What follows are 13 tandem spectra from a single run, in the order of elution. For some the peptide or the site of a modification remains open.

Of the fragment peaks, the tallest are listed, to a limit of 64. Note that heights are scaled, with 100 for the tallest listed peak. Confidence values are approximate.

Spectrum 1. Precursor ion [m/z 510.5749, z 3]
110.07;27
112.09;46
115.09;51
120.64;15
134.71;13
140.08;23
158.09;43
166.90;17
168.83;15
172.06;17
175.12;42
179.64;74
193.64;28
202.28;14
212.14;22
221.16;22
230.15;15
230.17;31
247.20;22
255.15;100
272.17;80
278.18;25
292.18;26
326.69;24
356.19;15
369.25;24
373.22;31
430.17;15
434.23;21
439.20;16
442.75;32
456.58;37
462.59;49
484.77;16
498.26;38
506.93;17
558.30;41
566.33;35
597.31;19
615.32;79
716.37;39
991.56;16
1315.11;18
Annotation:
175.12 y1
272.17 y2
373.22 y3
558.30 y5
615.32 y6
716.37 y7
193.64 b1(2+)
158.09 y1-NH3
255.15 y2-NH3
356.19 y3-NH3
597.31 y6-H2O
112.09 Imm-R-NH3
230.17 whole tag
Match: (tmt)-RM(ox)NS(ph)TGGQTPR (high); (tmt)-RM(ox)NST(ph)GGQTPR (very low)
Too few site-determining ions to place the modification firmly.
Molecular formula: C54[13C]4H102N20[15N]O23PS
Mass error: +0.5 ppm
Bond coverage: 7 of 10

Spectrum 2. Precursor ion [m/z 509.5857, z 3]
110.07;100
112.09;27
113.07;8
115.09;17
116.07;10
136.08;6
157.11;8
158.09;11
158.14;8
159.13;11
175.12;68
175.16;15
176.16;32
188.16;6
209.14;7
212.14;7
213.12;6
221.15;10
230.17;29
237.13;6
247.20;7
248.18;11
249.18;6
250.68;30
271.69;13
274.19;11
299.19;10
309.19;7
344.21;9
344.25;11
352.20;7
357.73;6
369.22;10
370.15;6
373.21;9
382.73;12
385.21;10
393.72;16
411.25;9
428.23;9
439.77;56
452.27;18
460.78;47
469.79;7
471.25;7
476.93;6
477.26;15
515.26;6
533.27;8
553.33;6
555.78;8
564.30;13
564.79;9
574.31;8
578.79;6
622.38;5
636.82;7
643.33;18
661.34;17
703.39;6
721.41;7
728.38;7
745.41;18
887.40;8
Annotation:
175.12 y1
274.19 y2
411.25 y3
574.31 y4
271.69 b2(2+)
393.72 b4(2+)
157.11 y1-H2O
158.09 y1-NH3
643.33 y5-H3PO4
887.40 y7-H3PO4
385.21 b4-NH3(2+)
428.23 b5-H3PO4(2+)
476.93 parent-H3PO4(3+)
110.07 Imm-H
112.09 Imm-R-NH3
136.08 Imm-Y
230.17 whole tag
Match: (tmt)-RREDS(ph)YHVR (very high)
Molecular formula: C58[13C]4H101N21[15N]O21P
Mass error: -0.1 ppm
Bond coverage: 6 of 8

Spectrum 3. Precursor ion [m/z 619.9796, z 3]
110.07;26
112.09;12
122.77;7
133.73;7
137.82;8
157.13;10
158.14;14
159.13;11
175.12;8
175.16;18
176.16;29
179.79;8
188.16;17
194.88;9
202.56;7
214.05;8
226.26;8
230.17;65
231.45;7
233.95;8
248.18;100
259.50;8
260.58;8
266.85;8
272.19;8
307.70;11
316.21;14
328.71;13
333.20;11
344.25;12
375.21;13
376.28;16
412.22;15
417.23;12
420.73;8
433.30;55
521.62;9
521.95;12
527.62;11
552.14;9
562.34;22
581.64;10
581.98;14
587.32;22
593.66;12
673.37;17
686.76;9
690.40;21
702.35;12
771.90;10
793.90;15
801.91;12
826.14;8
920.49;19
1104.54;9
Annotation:
376.28 y1
433.30 y2
562.34 y3
690.40 y4
920.49 y6
328.71 b3(2+)
673.37 y4-NH3
1104.54 y8-H3PO4
420.73 b5-H3PO4(2+)
587.32 parent-H3PO4(3+)
112.09 Imm-R-NH3
230.17 whole tag
Match: (tmt)-RNRS(ph)DTEQEGK(tmt) (high)
Molecular formula: C66[13C]8H127N22[15N]2O29P
Mass error: +1.2 ppm
Bond coverage: 6 of 10

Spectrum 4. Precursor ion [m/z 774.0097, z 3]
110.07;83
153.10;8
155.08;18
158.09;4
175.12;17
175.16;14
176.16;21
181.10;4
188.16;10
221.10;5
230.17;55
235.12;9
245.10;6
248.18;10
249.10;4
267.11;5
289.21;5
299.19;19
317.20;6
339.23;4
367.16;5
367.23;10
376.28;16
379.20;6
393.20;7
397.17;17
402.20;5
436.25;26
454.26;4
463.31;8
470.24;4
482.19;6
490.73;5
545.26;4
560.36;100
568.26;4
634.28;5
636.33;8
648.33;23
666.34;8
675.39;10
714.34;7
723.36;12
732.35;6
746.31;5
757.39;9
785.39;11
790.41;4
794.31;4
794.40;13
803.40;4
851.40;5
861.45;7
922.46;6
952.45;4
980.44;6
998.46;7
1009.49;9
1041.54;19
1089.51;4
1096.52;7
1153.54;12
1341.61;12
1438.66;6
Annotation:
376.28 y1
463.31 y2
560.36 y3
675.39 y4
790.41 y5
861.45 y6
397.17 b1
1041.54 y8-CH4SO
634.28 b4-H2O
714.34 b5-H3PO4
794.31 b5-H2O
851.40 b6-H3PO4
980.44 b7-H3PO4
490.73 b7-H3PO4(2+)
110.07 Imm-H
230.17 whole tag
Match: (tmt)-S(ph)PASC(cam)HEHPM(ox)ADDPSK(tmt) (very high)
Molecular formula: C87[13C]8H149N24[15N]2O35PS2
Mass error: +0.3 ppm
Bond coverage: 7 of 15

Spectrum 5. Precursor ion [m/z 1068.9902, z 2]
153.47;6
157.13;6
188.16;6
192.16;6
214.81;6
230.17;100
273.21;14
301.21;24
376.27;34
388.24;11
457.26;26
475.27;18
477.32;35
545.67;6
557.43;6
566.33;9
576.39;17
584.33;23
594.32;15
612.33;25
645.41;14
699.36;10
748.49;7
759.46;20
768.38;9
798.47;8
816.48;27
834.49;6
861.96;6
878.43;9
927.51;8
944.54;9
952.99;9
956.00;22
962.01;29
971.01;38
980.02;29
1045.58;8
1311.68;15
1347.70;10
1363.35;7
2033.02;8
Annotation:
376.27 y1
477.32 y2
576.39 y3
301.21 b1
388.24 b2
475.27 b3
612.33 b4
699.36 b5
645.41 y4-H3PO4
759.46 y6-H3PO4
816.48 y7-H3PO4
944.54 y8-H3PO4
1045.58 y9-H3PO4
457.26 b3-H2O
594.32 b4-H2O
768.38 b6-H3PO4
273.21 a1
584.33 a4
230.17 whole tag
Match: (tmt)-ASSHSS(ph)QTQGGGS(ph)VTK(tmt) (high)
Molecular formula: C75[13C]8H141N23[15N]2O36P2
Mass error: +0.1 ppm
Bond coverage: 8 of 15

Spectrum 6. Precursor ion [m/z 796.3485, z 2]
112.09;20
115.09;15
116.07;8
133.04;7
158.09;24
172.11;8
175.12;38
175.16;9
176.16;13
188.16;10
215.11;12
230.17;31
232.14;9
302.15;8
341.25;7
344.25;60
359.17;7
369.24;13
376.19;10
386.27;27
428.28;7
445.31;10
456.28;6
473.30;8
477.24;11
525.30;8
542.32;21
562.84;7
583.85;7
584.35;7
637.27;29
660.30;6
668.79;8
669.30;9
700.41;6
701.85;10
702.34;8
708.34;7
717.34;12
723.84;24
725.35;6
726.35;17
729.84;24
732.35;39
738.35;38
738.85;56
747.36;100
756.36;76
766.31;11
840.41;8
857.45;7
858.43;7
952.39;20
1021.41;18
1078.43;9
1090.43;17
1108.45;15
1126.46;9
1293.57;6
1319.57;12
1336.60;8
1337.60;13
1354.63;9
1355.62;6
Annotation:
175.12 y1
232.14 y2
376.19 y4
477.24 y5
637.27 y6
766.31 y7
952.39 y8
386.27 b1
473.30 b2
158.09 y1-NH3
215.11 y2-NH3
302.15 y3-NH3
359.17 y4-NH3
1021.41 y9-H3PO4
1108.45 y10-H3PO4
456.28 b2-NH3
542.32 b3-H3PO4
857.45 b5-H3PO4
660.30 b10-H3PO4(2+)
445.31 a2
747.36 parent-H3PO4(2+)
112.09 Imm-R-NH3
133.04 Imm-C(cam)
230.17 whole tag
Match: (tmt)-RSS(ph)WEC(cam)TGSGR (very high)
Molecular formula: C58[13C]4H100N20[15N]O24PS
Mass error: +0.7 ppm
Bond coverage: 9 of 10

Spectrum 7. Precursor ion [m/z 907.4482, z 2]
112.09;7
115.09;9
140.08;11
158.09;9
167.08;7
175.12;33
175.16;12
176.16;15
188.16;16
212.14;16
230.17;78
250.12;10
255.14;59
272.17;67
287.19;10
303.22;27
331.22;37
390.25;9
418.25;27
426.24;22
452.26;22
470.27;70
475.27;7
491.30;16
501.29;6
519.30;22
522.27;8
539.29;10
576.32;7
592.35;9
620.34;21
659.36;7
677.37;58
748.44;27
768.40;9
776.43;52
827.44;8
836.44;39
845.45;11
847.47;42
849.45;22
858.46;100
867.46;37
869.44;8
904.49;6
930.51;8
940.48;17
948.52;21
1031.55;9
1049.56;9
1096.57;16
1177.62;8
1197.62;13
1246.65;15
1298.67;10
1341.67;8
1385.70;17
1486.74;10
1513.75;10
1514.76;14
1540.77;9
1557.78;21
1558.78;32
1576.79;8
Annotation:
175.12 y1
272.17 y2
470.27 y4
331.22 b1
418.25 b2
519.30 b3
620.34 b4
677.37 b5
776.43 b6
847.47 b7
948.52 b8
1049.56 b9
1177.62 b10
158.09 y1-NH3
255.14 y2-NH3
452.26 y4-H2O
539.29 y5-H3PO4
768.40 y7-H3PO4
869.44 y8-H3PO4
940.48 y9-H3PO4
1096.57 y11-H3PO4
1197.62 y12-H3PO4
1298.67 y13-H3PO4
1385.70 y14-H3PO4
501.29 b3-H2O
659.36 b5-H2O
930.51 b8-H2O
1031.55 b9-H2O
1246.65 b11-H3PO4
303.22 a1
390.25 a2
491.30 a3
592.35 a4
748.44 a6
858.46 parent-H3PO4(2+)
112.09 Imm-R-NH3
230.17 whole tag
Match: (tmt)-TSTTGVATTQS(ph)PTPR (very high)
Molecular formula: C69[13C]4H126N20[15N]O30P
Mass error: -0.2 ppm
Bond coverage: 13 of 14

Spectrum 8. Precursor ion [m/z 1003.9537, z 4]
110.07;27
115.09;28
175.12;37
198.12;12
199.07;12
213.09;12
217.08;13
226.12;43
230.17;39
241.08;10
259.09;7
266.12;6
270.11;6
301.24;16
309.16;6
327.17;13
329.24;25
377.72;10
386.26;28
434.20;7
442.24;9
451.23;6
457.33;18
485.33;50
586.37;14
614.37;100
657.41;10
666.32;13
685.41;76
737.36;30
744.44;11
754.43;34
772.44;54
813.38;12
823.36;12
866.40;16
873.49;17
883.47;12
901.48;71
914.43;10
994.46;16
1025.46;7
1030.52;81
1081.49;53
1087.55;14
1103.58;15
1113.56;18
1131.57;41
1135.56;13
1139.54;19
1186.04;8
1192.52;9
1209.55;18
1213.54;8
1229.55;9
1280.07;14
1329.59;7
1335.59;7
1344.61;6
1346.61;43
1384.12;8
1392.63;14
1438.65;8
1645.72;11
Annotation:
175.12 y1
451.23 y3
226.12 y3(2+)
666.32 y5
737.36 y6
866.40 y7
994.46 y8
1081.49 y9
1209.55 y10
1346.61 y11
1645.72 y14
823.36 y14(2+)
329.24 b1
386.26 b2
485.33 b3
614.37 b4
685.41 b5
772.44 b6
901.48 b7
1030.52 b8
1131.57 b9
434.20 y3-NH3
1192.52 y10-NH3
1329.59 y11-NH3
1186.04 y22-H3PO4(2+)
1229.55 y23-H3PO4(2+)
1280.07 y24-H3PO4(2+)
1392.63 y26-H3PO4(2+)
754.43 b6-H2O
883.47 b7-H2O
1113.56 b9-H2O
1135.56 b21-H3PO4(2+)
301.24 a1
457.33 a3
586.37 a4
657.41 a5
744.44 a6
873.49 a7
1103.58 a9
199.07 internal SE-H2O
217.08 internal SE
241.08 internal EE-H2O
259.09 internal EE
266.12 internal HQ
309.16 internal TPQ-H2O
327.17 internal TPQ
110.07 Imm-H
230.17 whole tag
Match: (tmt)-VGVEASEETPQTSSSSARPGT(ph)PSDHQSQEASQFER (low); (tmt)-VGVEASEETPQTSS(ph)SSARPGTPSDHQSQEASQFER (very low); (tmt)-VGVEASEETPQTSSS(ph)SARPGTPSDHQSQEASQFER (very low); (tmt)-VGVEASEETPQTSSSS(ph)ARPGTPSDHQSQEASQFER (very low)
Too few site-determining ions to place the modification firmly.

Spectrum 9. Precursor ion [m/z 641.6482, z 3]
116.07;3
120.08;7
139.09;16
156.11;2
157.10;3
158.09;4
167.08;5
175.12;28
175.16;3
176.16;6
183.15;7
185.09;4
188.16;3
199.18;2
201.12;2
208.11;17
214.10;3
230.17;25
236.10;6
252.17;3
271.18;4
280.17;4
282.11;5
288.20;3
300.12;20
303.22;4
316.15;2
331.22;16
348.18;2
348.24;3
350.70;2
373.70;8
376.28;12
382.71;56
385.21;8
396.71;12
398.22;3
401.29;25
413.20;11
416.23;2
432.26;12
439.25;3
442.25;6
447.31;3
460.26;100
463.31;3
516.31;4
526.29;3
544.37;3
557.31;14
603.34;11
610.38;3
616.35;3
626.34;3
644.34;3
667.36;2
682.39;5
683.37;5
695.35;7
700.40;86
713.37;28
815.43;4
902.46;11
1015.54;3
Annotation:
175.12 y1
288.20 y2
401.29 y3
516.31 y4
603.34 y5
700.40 y6
350.70 y6(2+)
815.43 y7
902.46 y8
1015.54 y9
331.22 b1
460.26 b2
557.31 b3
644.34 b4
158.09 y1-NH3
271.18 y2-NH3
682.39 y6-H2O
683.37 y6-NH3
442.25 b2-H2O
626.34 b4-H2O
713.37 b5-H3PO4
303.22 a1
432.26 a2
616.35 a4
157.10 internal PS-CO
167.08 internal PS-H2O
185.09 internal PS
201.12 internal LS
282.11 internal SDP-H2O
300.12 internal SDP
316.15 internal LSD
413.20 internal PLSD
526.29 internal PSDII
230.17 whole tag
Match: (tmt)-TEPSS(ph)PLSDPSDIIR (very high)
Molecular formula: C76[13C]4H133N19[15N]O32P
Mass error: -0.5 ppm
Bond coverage: 13 of 14

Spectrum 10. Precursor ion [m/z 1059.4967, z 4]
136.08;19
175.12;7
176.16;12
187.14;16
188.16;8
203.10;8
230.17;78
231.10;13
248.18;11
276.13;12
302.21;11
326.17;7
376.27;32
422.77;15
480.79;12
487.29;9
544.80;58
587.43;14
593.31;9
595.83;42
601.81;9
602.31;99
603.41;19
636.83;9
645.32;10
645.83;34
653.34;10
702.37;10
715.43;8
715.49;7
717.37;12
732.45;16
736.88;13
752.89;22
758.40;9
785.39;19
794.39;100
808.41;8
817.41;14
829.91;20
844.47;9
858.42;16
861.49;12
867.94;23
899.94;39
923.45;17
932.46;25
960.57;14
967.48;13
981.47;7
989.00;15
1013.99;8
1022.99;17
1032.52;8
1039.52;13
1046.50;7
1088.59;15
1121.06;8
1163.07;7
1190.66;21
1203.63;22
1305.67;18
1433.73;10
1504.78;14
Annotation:
376.27 y1
603.41 y3
302.21 y3(2+)
732.45 y4
861.49 y5
960.57 y6
480.79 y6(2+)
1190.66 y8
595.83 y8(2+)
1305.67 y9
653.34 y9(2+)
1433.73 y10
717.37 y10(2+)
1504.78 y11
752.89 y11(2+)
817.41 y12(2+)
867.94 y13(2+)
932.46 y14(2+)
989.00 y15(2+)
1039.52 y16(2+)
1121.06 y17(2+)
587.43 b1
715.49 b2
422.77 b3(2+)
487.29 b4(2+)
1088.59 b5
544.80 b5(2+)
1203.63 b6
602.31 b6(2+)
645.83 b7(2+)
702.37 b8(2+)
715.43 y4-NH3
844.47 y5-NH3
808.41 y12-H2O(2+)
923.45 y14-H2O(2+)
593.31 b6-H2O(2+)
636.83 b7-H2O(2+)
736.88 b9-H3PO4(2+)
794.39 b10-H3PO4(2+)
829.91 b11-H3PO4(2+)
858.42 b12-H3PO4(2+)
203.10 internal ET-CO
231.10 internal ET
136.08 Imm-Y
230.17 whole tag
Match: (tmt)-K(tmt)QEEDDSLS(ph)DAGT(ph)YTIETEAQDTEVEEARK(tmt) (moderate); (tmt)-K(tmt)QEEDDSLS(ph)DAGTY(ph)TIETEAQDTEVEEARK(tmt) (very low)
Too few site-determining ions to place the modification firmly.

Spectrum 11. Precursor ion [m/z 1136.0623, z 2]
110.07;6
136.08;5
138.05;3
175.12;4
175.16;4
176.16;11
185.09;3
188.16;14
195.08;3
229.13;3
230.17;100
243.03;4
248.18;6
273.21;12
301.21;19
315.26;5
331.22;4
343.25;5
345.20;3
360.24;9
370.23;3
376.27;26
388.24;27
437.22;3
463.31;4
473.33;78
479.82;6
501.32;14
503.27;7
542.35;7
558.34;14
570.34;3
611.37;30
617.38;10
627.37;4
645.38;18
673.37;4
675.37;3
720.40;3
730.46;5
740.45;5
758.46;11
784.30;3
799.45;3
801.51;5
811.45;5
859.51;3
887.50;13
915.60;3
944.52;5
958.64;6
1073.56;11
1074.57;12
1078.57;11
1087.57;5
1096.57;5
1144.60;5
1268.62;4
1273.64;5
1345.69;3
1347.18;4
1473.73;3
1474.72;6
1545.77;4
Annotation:
376.27 y1
473.33 y2
301.21 b1
388.24 b2
501.32 b3
558.34 b4
645.38 b5
758.46 b6
887.50 b7
944.52 b8
1073.56 b9
1144.60 b10
1273.64 b11
1473.73 b13
542.35 y3-H3PO4
370.23 b2-H2O
627.37 b5-H2O
740.45 b6-H2O
273.21 a1
360.24 a2
617.38 a5
730.46 a6
859.51 a7
230.17 whole tag
1074.57 b9+i
Match: (tmt)-ASLGSLEGEAEAEASS(ph)PK(tmt) (high)
Molecular formula: C87[13C]8H158N21[15N]2O38P
Mass error: +0.7 ppm
Bond coverage: 14 of 17

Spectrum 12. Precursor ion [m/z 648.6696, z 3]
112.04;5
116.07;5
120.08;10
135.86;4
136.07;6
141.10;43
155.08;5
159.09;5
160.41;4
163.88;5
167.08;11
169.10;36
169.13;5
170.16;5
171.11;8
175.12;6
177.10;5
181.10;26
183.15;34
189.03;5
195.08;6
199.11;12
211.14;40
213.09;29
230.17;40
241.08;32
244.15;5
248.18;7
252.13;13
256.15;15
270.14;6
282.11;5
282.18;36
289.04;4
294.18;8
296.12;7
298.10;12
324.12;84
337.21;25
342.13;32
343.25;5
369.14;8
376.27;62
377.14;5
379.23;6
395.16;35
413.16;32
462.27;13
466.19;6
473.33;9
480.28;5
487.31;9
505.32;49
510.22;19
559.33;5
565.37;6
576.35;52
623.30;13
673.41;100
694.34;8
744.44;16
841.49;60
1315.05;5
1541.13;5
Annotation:
376.27 y1
505.32 y2
576.35 y3
673.41 y4
337.21 y4(2+)
744.44 y5
841.49 y6
487.31 y2-H2O
241.08 b2-H3PO4
342.13 b3-H3PO4
413.16 b4-H3PO4
510.22 b5-H3PO4
623.30 b6-H3PO4
694.34 b7-H3PO4
141.10 internal AP-CO
169.10 internal AP
171.11 internal PT-CO
181.10 internal PT-H2O
183.15 internal PL-CO
199.11 internal PT
211.14 internal PL
252.13 internal TAP-H2O
270.14 internal TAP
282.18 internal APL
379.23 internal PLAP
480.28 internal PLAPT
230.17 whole tag
Match: (ac)-S(ph)ETAPLAPTIPAPAEK(tmt) (moderate); (ac)-SET(ph)APLAPTIPAPAEK(tmt) (very low)
Too few site-determining ions to place the modification firmly.

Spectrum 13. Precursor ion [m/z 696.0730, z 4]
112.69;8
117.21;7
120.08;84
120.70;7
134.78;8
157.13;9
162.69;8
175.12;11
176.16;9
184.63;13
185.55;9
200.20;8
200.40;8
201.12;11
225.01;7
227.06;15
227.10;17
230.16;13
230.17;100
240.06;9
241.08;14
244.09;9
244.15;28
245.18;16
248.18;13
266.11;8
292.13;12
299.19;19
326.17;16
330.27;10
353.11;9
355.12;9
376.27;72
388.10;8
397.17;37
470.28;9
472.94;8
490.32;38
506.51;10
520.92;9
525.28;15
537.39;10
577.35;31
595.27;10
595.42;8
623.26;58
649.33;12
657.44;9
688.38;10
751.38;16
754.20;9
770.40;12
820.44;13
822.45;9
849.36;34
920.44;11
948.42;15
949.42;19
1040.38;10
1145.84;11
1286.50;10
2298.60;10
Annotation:
376.27 y1
490.32 y2
577.35 y3
820.44 y5
397.17 b1
623.26 b3
849.36 b5
948.42 b6
688.38 y4-NH3
525.28 b3-H3PO4
751.38 b5-H3PO4
595.27 a3
920.44 a6
227.10 internal PE
244.09 internal DQ
326.17 internal PEV
120.08 Imm-F
230.17 whole tag
949.42 b6+i
Match: (tmt)-S(ph)PEPEVLS(ph)TQEDLFDQSNK(tmt) (low); (tmt)-S(ph)PEPEVLST(ph)QEDLFDQSNK(tmt) (very low)
Too few site-determining ions to place the modification firmly.

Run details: Biological source: Homo sapiens. Sample details: strain: KKU-213; material: biliary tract cancer cells; extract: IMAC phosphopeptide enrichment. Digestion was done with trypsin. Run on Q Exactive.